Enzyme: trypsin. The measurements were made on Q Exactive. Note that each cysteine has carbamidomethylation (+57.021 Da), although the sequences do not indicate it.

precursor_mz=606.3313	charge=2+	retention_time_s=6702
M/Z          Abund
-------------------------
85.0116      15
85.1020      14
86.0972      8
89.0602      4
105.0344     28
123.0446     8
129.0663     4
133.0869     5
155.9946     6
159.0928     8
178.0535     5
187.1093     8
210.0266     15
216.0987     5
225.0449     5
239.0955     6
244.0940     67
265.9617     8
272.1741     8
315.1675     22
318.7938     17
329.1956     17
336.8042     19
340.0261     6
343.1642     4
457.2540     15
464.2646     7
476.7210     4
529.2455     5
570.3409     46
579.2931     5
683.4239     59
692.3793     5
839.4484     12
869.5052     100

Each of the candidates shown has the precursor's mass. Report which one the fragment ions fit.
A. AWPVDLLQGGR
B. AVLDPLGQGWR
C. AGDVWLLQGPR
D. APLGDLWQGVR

C. Matches among the b and y ions: 0 for A, 0 for B, 10 for C and 0 for D.

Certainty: 0.99
Peak annotations:
ion	m/z
imm(L/I)	86.0972
b2	129.0663
imm(W)	159.0928
a3	216.0987
b3	244.0940
y2	272.1741
a4	315.1675
y3	329.1956
b4	343.1642
y4	457.2540
b5	529.2455
y5	570.3409
y6	683.4239
y7	869.5052